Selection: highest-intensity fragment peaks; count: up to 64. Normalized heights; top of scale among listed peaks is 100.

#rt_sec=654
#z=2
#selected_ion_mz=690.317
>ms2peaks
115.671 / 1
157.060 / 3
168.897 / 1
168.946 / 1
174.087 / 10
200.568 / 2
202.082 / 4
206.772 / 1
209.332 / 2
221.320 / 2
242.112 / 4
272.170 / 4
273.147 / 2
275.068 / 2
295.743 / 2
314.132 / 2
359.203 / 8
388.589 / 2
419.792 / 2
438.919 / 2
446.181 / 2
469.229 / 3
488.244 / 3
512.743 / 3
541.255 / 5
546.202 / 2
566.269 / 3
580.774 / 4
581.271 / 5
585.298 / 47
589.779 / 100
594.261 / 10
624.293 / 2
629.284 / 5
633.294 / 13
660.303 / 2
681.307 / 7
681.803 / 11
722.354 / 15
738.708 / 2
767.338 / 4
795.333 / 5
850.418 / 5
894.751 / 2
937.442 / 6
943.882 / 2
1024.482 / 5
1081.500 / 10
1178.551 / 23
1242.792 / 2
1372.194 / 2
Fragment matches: 174.087 is a2, 202.082 is b2, 242.112 is int. SPG, 272.170 is y2, 314.132 is int. PES, 359.203 is y3, 469.229 is y8²⁺, 488.244 is y4, 512.743 is y9²⁺, 541.255 is y10²⁺, 580.774 is y11-H2O²⁺, 581.271 is y11-NH3²⁺, 585.298 is y5, 589.779 is y11²⁺, 594.261 is b12-H2O²⁺, 624.293 is y12-H2O²⁺, 633.294 is y12²⁺, 681.307 is p-H2O²⁺, 681.803 is p-NH3²⁺, 722.354 is y6, 767.338 is a8, 795.333 is b8, 850.418 is y7, 937.442 is y8, 1024.482 is y9, 1081.500 is y10, 1178.551 is y11
Proposed peptide: NSPGSSQHPESPR
Certainty: almost certain, 99%
Modifications: none
Monoisotopic mass: 1378.6226 Da
Intensity explained: 86%
Backbone bonds with an ion: 11 of 12
Order not shown by the fragments: P12-R13

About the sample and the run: Recorded for this sample: run type: standard. The fragments were produced by HCD. The peptides are synthetic standards.